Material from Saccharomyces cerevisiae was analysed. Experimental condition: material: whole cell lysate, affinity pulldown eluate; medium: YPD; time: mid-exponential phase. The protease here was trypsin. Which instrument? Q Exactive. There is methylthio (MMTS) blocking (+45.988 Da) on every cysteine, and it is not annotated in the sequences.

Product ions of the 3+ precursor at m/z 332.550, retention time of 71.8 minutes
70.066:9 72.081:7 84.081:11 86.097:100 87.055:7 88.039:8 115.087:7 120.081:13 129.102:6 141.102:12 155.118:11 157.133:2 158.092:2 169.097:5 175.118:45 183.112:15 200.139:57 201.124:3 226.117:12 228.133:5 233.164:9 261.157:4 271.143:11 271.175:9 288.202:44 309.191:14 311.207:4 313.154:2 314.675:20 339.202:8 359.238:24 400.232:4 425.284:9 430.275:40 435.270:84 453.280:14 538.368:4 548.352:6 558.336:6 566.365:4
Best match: KVPAGLAALR
Certainty: high, 99%
Chemical formula: C45H82N14O11
Theoretical neutral mass: 994.6287 Da
Explained intensity: 68%
Protein match: Eukaryotic translation initiation factor 5B (FUN12, P39730)
Measured neutral mass: 994.628 Da
Ions assigned:
ion	m/z
imm. P	70.07
imm. V	72.08
imm. K-NH3	84.08
imm. L/I	86.10
int. PA-CO	141.10
y1-NH3	158.09
int. PA	169.10
y1	175.12
int. PAG	226.12
y2-NH3	271.18
y2	288.20
int. PAGL	339.20
y3	359.24
a5	425.28
y4	430.28
b5-H2O	435.27
b5	453.28
a6	538.37
b6-H2O	548.35
b6	566.37